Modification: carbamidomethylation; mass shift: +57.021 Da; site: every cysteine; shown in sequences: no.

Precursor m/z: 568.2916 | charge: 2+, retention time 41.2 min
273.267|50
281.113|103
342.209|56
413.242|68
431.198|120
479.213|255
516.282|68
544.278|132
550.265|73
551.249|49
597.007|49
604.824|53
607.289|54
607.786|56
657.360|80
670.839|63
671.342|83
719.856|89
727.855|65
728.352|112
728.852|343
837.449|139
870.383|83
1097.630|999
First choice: MLADLIPTFD [0.85]
Modifications: none
Calculated monoisotopic mass: 1134.5631 Da
Bonds covered: 4 of 9
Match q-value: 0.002
Species: Myxococcus xanthus
Termini: one end was not made by the enzyme
Residues the ladder does not order: M1-D4, P7-T8, F9-D10
Interpreted peaks:
- y2, 281.11
- b4, 431.20
- y4, 479.21
- a5, 516.28
- b5, 544.28
- b6, 657.36
- b8-18, 837.45

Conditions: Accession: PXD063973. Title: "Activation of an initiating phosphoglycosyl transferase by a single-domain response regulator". The material is from Myxococcus xanthus DK 1622. The sample: strain: DK1622 background; material: cells. Digestion of the proteins employed trypsin. MS instrument: Orbitrap Exploris 480 | fragmentation: HCD.